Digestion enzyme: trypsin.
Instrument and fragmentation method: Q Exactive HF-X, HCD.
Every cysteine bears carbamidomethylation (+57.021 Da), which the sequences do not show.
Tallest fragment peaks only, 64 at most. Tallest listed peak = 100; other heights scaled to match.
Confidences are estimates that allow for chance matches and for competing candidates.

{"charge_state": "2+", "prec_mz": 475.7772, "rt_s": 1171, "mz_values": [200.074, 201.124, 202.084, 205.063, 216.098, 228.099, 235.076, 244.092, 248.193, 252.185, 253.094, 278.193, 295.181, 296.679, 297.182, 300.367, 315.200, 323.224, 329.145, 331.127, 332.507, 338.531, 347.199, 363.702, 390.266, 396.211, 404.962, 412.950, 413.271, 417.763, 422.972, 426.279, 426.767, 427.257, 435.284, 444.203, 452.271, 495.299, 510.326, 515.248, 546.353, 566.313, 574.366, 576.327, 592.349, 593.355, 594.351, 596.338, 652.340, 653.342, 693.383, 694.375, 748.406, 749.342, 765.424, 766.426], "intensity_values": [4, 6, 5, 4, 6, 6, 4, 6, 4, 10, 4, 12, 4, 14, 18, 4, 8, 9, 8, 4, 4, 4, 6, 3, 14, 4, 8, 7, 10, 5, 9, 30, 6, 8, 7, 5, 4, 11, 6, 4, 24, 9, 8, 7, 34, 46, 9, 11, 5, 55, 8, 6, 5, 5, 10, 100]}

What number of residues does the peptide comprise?
9 residues.

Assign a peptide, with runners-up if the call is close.
AILSNEATK(+4) - 99%

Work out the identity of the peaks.
252.185 [y2] | 323.224 [y3] | 331.127 [int. SNE] | 452.271 [y4] | 566.313 [y5] | 653.342 [y6] | 748.406 [y7-18] | 766.426 [y7]

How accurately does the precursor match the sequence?
Expected m/z 475.7764; deviation +1.7 ppm.

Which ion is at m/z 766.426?
The peak at m/z 766.426 is assigned to y7, which represents the last 7 residues (LSNEATK), charge 1+.

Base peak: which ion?
m/z 766.426: y7, the last 7 residues (LSNEATK), charge 1+.